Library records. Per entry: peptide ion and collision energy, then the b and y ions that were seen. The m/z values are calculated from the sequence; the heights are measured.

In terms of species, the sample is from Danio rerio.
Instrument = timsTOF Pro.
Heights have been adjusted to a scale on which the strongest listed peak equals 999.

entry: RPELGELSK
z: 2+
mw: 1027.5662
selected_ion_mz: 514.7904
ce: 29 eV
# ProductMz,intensity,ion
234.145,271,y2
254.161,397,b2
347.229,271,y3
383.204,379,b3
476.271,162,y4
496.288,259,b4
533.293,66,y5
553.309,331,b5
646.377,253,y6
682.352,999,b6
775.420,156,y7
795.436,132,b7
872.472,247,y8
882.468,307,b8
//

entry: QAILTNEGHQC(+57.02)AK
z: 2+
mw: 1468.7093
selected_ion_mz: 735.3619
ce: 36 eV
# ProductMz,intensity,ion
313.187,520,b3
378.181,383,y3
426.271,287,b4
506.239,506,y4
641.362,315,b6
643.298,123,y5
700.320,999,y6
770.404,123,b7
829.362,246,y7
943.405,780,y8
1044.453,876,y9
1092.543,123,b10
1157.537,301,y10
1270.621,123,y11
1323.611,588,b12
1341.658,315,y12
//

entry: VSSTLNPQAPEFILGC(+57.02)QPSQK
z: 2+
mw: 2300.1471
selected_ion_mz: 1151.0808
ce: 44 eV
# ProductMz,intensity,ion
275.171,796,y2
362.203,980,y3
375.187,777,b4
459.256,721,y4
488.271,204,b5
587.315,389,y5
602.314,462,b6
747.345,518,y6
804.367,721,y7
827.426,204,b8
898.463,666,b9
917.451,999,y8
1177.603,407,y10
1403.699,851,y12
//

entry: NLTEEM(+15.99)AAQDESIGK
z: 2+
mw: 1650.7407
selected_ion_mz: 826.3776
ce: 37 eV
# ProductMz,intensity,ion
204.134,438,y2
228.134,684,b2
317.218,999,y3
329.182,616,b3
404.250,479,y4
458.225,835,b4
533.293,630,y5
587.267,753,b5
648.320,985,y6
734.303,753,b6
776.378,616,y7
805.340,725,b7
847.416,356,y8
876.377,602,b8
918.453,753,y9
1004.435,150,b9
1065.488,123,y10
1194.531,260,y11
1323.573,410,y12
1335.537,178,b12
1424.621,137,y13
//

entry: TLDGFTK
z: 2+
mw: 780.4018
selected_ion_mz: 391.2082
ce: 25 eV
# ProductMz,intensity,ion
248.160,247,y2
330.166,391,b3
387.187,391,b4
395.229,443,y3
452.250,484,y4
534.256,247,b5
567.277,886,y5
680.361,999,y6
//

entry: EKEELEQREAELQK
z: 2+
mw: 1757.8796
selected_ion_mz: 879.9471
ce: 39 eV
# ProductMz,intensity,ion
258.145,623,b2
275.171,765,y2
387.187,804,b3
388.255,376,y3
516.230,337,b4
517.298,999,y4
629.314,493,b5
758.357,363,b6
886.415,117,b7
1001.537,260,y8
//

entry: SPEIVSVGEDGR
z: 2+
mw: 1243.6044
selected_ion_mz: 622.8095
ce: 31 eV
# ProductMz,intensity,ion
314.135,370,b3
347.167,370,y3
427.219,564,b4
476.210,709,y4
526.287,999,b5
533.231,870,y5
613.319,564,b6
632.300,161,y6
712.388,628,b7
719.332,951,y7
769.409,145,b8
818.400,370,y8
931.484,322,y9
1060.527,919,y10
1070.500,193,b11
1157.580,758,y11
//

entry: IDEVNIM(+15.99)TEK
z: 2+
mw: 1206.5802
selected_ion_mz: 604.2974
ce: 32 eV
# ProductMz,intensity,ion
358.161,881,b3
377.203,235,y3
524.238,529,y4
571.272,999,b5
637.323,215,y5
684.356,353,b6
751.365,685,y6
831.392,196,b7
850.434,176,y7
979.477,705,y8
1094.503,372,y9
//

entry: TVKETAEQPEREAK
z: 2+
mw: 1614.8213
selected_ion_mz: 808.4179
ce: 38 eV
# ProductMz,intensity,ion
218.150,333,y2
329.218,143,b3
458.261,464,b4
503.294,999,y4
559.309,143,b5
630.346,666,b6
632.336,143,y5
729.389,440,y6
759.388,250,b7
857.448,131,y7
887.447,238,b8
986.490,297,y8
1057.527,464,y9
1158.575,226,y10
1287.618,107,y11
1415.713,226,y12
//

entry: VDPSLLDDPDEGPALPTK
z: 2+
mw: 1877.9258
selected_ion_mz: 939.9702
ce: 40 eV
# ProductMz,intensity,ion
345.213,749,y3
399.187,466,b4
458.297,766,y4
512.271,999,b5
625.356,733,b6
626.387,433,y6
683.409,549,y7
740.383,400,b7
812.451,450,y8
855.409,150,b8
1024.531,633,y10
1139.558,733,y11
1254.585,433,y12
1367.669,166,y13
1534.727,150,b15
//

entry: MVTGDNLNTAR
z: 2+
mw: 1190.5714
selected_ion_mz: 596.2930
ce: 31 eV
# ProductMz,intensity,ion
231.116,177,b2
332.164,252,b3
347.204,355,y3
389.185,224,b4
461.247,598,y4
504.212,364,b5
574.331,205,y5
618.255,233,b6
688.374,644,y6
731.339,336,b7
803.401,570,y7
860.422,999,y8
961.470,943,y9
1060.538,84,y10
//